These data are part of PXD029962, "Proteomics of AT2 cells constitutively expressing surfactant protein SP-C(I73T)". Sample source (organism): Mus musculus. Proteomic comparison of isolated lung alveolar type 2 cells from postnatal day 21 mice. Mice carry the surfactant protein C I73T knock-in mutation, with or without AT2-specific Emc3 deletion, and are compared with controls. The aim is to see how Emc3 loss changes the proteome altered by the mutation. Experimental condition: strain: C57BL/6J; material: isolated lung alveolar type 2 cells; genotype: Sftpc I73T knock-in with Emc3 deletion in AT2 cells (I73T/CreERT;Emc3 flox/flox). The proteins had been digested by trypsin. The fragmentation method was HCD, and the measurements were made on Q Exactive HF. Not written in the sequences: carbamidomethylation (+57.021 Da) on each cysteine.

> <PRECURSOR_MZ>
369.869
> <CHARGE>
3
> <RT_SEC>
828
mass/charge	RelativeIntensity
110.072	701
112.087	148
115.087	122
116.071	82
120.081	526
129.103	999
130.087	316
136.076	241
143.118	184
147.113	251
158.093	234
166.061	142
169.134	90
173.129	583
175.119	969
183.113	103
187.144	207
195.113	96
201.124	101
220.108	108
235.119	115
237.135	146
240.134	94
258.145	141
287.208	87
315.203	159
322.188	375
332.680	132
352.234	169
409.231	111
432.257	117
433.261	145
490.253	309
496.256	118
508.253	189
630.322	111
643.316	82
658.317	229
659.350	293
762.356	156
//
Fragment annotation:
| m/z | ion |
|---|---|
| 175.119 | y1 +R |
| 322.188 | y2 +F |
| 508.253 | y4 +GE |
| 332.680 | y5++ +R |
| 490.253 | y8++ +SLD |
| 158.093 | y1-NH3 |
| 762.356 | y6-NH3 |
| 112.087 | imm. R-NH3 |
| 120.081 | imm. F |
First choice: KSLDRGEFR - near certain, 99%
Elemental formula: C47H78N16O15
Theoretical neutral mass: 1106.5833 Da
Intensity explained: 32%
Backbone bonds with an ion: 5 of 8
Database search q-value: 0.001
Residues whose order the peaks leave open: S2-D4, G6-E7